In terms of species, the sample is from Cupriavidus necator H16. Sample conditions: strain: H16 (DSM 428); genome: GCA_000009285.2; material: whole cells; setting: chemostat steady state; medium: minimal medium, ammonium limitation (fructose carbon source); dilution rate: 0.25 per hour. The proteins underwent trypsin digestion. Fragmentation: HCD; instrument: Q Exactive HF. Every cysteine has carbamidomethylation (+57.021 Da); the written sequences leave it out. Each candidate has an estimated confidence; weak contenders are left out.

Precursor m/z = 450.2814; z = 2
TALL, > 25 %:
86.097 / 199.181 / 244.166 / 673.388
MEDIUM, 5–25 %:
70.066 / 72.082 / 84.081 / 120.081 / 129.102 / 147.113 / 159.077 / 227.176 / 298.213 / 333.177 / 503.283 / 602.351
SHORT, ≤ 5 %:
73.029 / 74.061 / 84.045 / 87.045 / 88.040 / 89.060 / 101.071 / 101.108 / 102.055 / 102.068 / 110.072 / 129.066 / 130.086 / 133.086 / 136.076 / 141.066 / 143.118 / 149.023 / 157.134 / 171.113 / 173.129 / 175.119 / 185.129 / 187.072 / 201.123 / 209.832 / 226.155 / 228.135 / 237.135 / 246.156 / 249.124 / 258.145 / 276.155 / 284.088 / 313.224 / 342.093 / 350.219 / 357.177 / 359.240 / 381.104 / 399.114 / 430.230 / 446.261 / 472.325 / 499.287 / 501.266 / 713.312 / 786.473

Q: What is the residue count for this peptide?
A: Its length is 9 residues.

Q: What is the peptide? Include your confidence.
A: {"LLAVGLGEK": "99%"}

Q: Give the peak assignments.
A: immonium V at 72.082; immonium E-H2O at 84.045; immonium K-NH3 at 84.081; immonium L/I at 86.097; immonium K at 101.108; immonium E at 102.055; y1-H2O at 129.102; y1-NH3 at 130.086; AV-CO internal at 143.118; y1 at 147.113; LA-CO internal at 157.134; GE-CO internal at 159.077; AV internal at 171.113; LA internal at 185.129; GE internal at 187.072; a2 at 199.181; b2 at 227.176; AVG internal at 228.135; y2-H2O at 258.145; y2 at 276.155; b3 at 298.213; y3 at 333.177; GLGE internal at 357.177; y4 at 446.261; y5 at 503.283; y6 at 602.351; y7 at 673.388; y8 at 786.473

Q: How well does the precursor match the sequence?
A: With a calculated m/z of 450.2817, the error comes to -0.6 ppm.

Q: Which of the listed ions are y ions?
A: y1, y2, y3, y4, y5, y6, y7 and y8.

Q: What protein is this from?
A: Probable extra-cytoplasmic solute receptor (H16_B2308, Q0JYT4), residues 55 to 63.

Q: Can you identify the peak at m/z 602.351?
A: You are looking at y6 at m/z 602.351, which corresponds to the last 6 residues (VGLGEK), charge 1+.